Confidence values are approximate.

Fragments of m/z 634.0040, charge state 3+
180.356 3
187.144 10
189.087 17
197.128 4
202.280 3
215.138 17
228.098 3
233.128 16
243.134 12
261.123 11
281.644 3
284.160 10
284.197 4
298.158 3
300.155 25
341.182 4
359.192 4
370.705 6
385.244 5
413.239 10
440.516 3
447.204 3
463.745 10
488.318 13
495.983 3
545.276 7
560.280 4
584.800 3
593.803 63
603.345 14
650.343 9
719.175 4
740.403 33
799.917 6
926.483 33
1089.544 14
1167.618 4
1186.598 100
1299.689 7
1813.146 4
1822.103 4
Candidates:
1) STLGLEIPYWHDSLLR (confidence 99%)
PTMs: none
Calculated monoisotopic mass: 1898.9890 Da
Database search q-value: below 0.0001
Source protein: dTDP-4-dehydrorhamnose reductase (rfbD, Q8KFL9)
Organism: Chlorobaculum tepidum
Measured neutral mass: 1898.990 Da
Residues whose order the peaks leave open: S1-T2, L5-E6, S13-R16
Fragment ions:
internal-TL-CO 187.144
b2 189.087
internal-TL-H2O 197.128
internal-TL 215.138
internal-PY-CO 233.128
internal-LE 243.134
internal-PY 261.123
b3-H2O 284.160
internal-LGL 284.197
internal-GLE 300.155
b4-H2O 341.182
b4 359.192
y6^2 370.705
internal-TLGL 385.244
internal-LGLE 413.239
internal-PYW 447.204
y7^2 463.745
y4 488.318
y8^2 545.276
y9-H2O^2 584.800
y9^2 593.803
y5 603.345
y10^2 650.343
y6 740.403
y13^2 799.917
y7 926.483
y8 1089.544
y9 1186.598
y10 1299.689

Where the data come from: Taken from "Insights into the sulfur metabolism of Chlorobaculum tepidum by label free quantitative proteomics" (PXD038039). Sample species: Chlorobaculum tepidum TLS. Sample details: material: whole cell lysate; time: 40 hours post incubation. Cleaved with trypsin. For these spectra the fragmentation method was HCD.